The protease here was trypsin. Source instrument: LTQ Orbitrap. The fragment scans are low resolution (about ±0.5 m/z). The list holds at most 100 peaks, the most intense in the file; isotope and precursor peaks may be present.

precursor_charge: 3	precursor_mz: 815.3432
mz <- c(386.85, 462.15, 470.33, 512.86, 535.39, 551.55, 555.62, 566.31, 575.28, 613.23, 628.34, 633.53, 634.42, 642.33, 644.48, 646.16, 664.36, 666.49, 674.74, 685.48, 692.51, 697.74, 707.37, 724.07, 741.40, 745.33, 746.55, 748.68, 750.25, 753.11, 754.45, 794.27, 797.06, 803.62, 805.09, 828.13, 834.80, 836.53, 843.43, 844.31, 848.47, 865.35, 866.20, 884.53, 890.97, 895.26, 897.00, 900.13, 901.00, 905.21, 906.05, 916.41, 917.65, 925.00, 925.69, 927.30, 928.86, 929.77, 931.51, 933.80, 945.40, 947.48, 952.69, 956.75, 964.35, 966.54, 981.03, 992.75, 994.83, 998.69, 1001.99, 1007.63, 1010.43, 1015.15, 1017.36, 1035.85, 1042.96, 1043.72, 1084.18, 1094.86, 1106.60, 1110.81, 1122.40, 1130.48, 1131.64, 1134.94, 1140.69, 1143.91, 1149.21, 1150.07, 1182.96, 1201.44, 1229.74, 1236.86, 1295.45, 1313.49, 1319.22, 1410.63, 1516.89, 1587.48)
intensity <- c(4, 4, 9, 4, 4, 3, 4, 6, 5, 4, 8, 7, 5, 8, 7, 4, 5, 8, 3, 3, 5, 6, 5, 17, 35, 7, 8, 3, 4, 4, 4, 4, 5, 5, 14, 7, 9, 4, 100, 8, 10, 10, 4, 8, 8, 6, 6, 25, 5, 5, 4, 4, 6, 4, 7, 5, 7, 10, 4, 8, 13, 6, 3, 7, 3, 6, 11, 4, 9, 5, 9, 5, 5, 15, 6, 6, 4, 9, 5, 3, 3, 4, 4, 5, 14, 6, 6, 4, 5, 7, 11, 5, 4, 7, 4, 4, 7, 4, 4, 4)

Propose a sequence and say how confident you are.
SAWATELPAADSLWS(+79.97)DEEEEK
Match probability: 99%
Other contenders: nothing close

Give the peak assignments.
* 628.34 = b6-18
* 666.49 = y10^2+
* 724.07 = y11^2+
* 741.40 = b14-18^2+ or b7-18
* 834.80 = y14-17^2+ or y14-18^2+
* 843.43 = y14^2+
* 900.13 = y15^2+
* 945.40 = y7
* 964.35 = y16^2+
* 1015.15 = y17^2+
* 1131.64 = y8

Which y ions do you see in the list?
y7, y8, y10, y11, y14, y15, y16 and y17.

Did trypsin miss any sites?
It has none.

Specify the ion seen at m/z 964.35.
m/z 964.35 is due to y16^2+, that is, the last 16 residues (ELPAADSLWSDEEEEK), charge 2+.